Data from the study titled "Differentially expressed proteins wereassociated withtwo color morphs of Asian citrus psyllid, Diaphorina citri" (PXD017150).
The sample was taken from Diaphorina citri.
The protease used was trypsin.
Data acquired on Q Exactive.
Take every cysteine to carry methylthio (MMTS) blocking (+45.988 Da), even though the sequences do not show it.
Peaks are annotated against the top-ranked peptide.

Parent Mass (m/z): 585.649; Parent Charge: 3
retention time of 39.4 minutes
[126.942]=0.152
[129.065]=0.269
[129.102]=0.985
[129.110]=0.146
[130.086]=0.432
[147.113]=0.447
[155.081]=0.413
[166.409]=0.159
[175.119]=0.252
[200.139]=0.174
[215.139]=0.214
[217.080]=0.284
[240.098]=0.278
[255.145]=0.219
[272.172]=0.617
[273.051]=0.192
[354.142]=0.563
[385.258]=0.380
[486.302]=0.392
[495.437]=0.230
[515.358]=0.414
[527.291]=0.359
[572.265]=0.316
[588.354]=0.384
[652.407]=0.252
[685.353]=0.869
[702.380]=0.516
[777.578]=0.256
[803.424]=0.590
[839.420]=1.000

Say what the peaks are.
175.119 y1 +R, 272.172 y2 +P, 385.258 y3 +I, 486.302 y4 +T, 702.380 y6 +DT, 803.424 y7 +T, 572.265 b5, 685.353 b6 +I, 839.420 b8 +PG, 527.291 b10(2+) +LT, 255.145 y2-17, 155.081 internal-PG, 215.139 internal-LT, 217.080 internal-TD

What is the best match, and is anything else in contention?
{"KGEQEIPGLTDTTIPR": "confident, 99%"}

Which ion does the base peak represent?
The m/z 839.420 peak is b8, meaning the first 8 residues (KGEQEIPG), charge 1+.

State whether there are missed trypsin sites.
1, located after K1.

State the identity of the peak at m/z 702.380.
The annotation at m/z 702.380 is y6, which stands for the last 6 residues (DTTIPR), charge 1+.

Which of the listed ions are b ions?
b5, b6, b8 and b10.